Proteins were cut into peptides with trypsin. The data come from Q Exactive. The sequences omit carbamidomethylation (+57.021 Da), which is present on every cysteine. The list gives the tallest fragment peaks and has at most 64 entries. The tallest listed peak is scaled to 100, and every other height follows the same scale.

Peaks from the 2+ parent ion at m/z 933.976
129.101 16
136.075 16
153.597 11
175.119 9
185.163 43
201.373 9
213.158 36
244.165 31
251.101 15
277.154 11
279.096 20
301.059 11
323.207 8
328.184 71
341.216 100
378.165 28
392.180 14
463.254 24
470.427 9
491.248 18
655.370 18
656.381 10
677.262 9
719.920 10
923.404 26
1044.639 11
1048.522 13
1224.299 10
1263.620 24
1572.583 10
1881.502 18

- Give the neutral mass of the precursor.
  Evaluating 2 × (m/z − 1.00728) gives 1865.937 Da.

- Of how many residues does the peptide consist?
  Residues: 16.

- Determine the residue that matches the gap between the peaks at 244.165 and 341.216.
  gap=97.051; residue=proline (P); residue mass=97.053

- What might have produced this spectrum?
  IVDYLSQTYEGKEPPK
Match confidence: secure

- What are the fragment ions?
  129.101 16 y1-18
136.075 16 Y immonium
153.597 11 ?
175.119 9 ?
185.163 43 a2
201.373 9 ?
213.158 36 b2
244.165 31 y2
251.101 15 internal DY-28
277.154 11 internal YL
279.096 20 internal DY
301.059 11 ?
323.207 8 y3-18
328.184 71 b3
341.216 100 y3
378.165 28 internal VDY
392.180 14 internal DYL
463.254 24 a4
470.427 9 ?
491.248 18 b4
655.370 18 y6
656.381 10 ?
677.262 9 ?
719.920 10 ?
923.404 26 ?
1044.639 11 ?
1048.522 13 y9
1224.299 10 ?
1263.620 24 y11
1572.583 10 ?
1881.502 18 ?

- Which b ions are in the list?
  b2, b3 and b4.